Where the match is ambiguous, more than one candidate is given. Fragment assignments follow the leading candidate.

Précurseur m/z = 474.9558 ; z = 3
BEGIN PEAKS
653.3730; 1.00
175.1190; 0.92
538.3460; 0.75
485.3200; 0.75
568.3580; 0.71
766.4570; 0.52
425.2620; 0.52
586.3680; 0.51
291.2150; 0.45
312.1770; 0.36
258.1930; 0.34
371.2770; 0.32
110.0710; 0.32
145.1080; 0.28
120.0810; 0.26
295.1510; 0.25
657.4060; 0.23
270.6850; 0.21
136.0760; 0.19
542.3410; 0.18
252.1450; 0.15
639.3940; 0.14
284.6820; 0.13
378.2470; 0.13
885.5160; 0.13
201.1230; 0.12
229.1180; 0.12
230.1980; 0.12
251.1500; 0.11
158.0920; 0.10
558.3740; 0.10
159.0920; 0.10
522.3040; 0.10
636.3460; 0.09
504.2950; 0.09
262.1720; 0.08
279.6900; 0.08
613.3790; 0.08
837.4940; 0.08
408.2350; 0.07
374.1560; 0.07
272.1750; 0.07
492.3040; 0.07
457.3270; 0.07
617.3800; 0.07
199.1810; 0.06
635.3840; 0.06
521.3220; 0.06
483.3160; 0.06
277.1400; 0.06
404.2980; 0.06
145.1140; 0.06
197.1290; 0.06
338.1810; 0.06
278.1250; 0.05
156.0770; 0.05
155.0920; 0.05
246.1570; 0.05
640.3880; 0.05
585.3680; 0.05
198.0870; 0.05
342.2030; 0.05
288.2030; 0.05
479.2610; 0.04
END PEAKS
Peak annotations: 175.1190 is y1 | 312.1770 is y2 | 425.2620 is y3 | 538.3460 is y4 | 653.3730 is y5 | 766.4570 is y6 | 837.4940 is y7 | 258.1930 is b1 | 371.2770 is b2 | 485.3200 is b3 | 586.3680 is b4 | 657.4060 is b5 | 885.5160 is b7 | 158.0920 is y1-17 | 295.1510 is y2-17 | 408.2350 is y3-17 | 521.3220 is y4-17 | 636.3460 is y5-17 | 568.3580 is b4-18 | 639.3940 is b5-18 | 230.1980 is a1 | 457.3270 is a3 | 558.3740 is a4 | 201.1230 is int(LD-28) | 229.1180 is int(LD) | 251.1500 is int(LH) | 342.2030 is int(LDL) | 479.2610 is int(DLLH) | 110.0710 is immonium H | 145.1080 is intact tag
Matches:
- (itraq4)-ILNTALDLLHR	very strong
PTMs: an iTRAQ 4-plex tag on the N-terminus
Backbone bonds with an ion: 10 of 10
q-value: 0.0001
Protein: Isochorismatase domain-containing protein 2A (Isoc2a, P85094)
Organism: Mus musculus
Cleavage: one end was not made by the enzyme

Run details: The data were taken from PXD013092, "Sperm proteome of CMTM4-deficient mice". Origin (species): Mus musculus. Recorded for this sample: material: sperm; itraq mix: Cmtm4 knockout and wild type. The protein sample was treated with trypsin for digestion. Mass spectrometer: Q Exactive.